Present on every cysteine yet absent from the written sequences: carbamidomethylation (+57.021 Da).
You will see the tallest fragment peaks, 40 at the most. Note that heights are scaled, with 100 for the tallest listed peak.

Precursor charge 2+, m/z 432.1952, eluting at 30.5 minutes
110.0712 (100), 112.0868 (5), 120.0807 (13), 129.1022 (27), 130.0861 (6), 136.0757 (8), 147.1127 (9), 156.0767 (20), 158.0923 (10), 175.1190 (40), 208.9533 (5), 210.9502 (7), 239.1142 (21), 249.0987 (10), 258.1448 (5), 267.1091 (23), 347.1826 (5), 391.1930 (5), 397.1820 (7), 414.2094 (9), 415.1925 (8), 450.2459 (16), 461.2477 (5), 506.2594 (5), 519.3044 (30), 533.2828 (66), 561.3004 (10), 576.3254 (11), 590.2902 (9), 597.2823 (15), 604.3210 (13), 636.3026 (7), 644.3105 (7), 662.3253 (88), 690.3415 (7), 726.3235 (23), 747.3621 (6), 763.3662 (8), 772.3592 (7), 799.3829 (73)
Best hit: HEM(ox)GFAR - 0.99
Modifications: oxidation on M3; Chemical formula: C36H54N12O11S; Calculated monoisotopic mass: 862.3756 Da; Precursor mass error: +0.3 ppm; Intensity explained: 58%; Cleavages seen: 4 of 6; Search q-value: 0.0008; Measured neutral mass: 862.376 Da; Termini: one end was not made by the enzyme; Order not shown by the fragments: G4-A6
Assigned peaks: 110.0712: imm. H, 662.3253: y6-CH4SO, 533.2828: y5-CH4SO, 175.1190: y1, 267.1091: b2, 726.3235: y6, 239.1142: a2, 450.2459: y4, 597.2823: y5, 120.0807: imm. F, 158.0923: y1-NH3, 249.0987: b2-H2O, 112.0868: imm. R-NH3

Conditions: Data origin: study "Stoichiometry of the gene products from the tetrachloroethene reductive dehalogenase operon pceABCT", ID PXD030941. Proteins were subjected to digestion with trypsin. Instrument for these spectra: Orbitrap Exploris 480.